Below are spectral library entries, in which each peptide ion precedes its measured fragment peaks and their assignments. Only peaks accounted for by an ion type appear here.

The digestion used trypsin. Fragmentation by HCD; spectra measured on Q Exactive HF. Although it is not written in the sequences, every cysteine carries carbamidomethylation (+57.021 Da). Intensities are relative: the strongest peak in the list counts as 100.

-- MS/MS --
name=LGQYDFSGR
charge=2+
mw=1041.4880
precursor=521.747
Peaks
101.07/46 = immonium Q
120.08/20 = immonium F
136.07/33 = immonium Y
143.12/12 = a2
158.09/8 = y1-NH3
171.11/18 = b2
175.12/27 = y1
186.09/10 = int GQ
232.14/16 = y2
299.17/27 = b3
319.17/23 = y3
427.69/37 = y7-H2O++
466.24/59 = y4
581.26/80 = y5
744.33/89 = y6
855.36/12 = y7-NH3
872.38/13 = y7
929.40/100 = y8
Certainty: probable, 90%

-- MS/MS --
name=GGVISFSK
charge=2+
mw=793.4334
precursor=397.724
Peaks
115.05/7 = b2
120.08/36 = immonium F
129.10/39 = y1-H2O
130.09/10 = y1-NH3
147.11/22 = y1
157.10/2 = int GV
173.13/4 = int IS-CO
183.11/2 = int IS-H2O
185.17/22 = int VI-CO
186.12/10 = a3
201.12/7 = int IS
207.11/19 = int SF-CO
213.16/5 = int VI
214.12/21 = b3
216.13/18 = y2-H2O
234.15/71 = y2
235.11/10 = int SF
282.18/1 = int VIS-H2O
291.17/3 = y5++
300.19/1 = int VIS
304.13/2 = int SFS-H2O
322.14/5 = int SFS
330.18/10 = int ISF-H2O
348.19/1 = int ISF
363.20/4 = y3-H2O
381.21/32 = y3
435.22/5 = int ISFS
450.24/7 = y4-H2O
468.25/100 = y4
563.32/11 = y5-H2O
581.33/96 = y5
680.40/8 = y6
Certainty: secure, 99%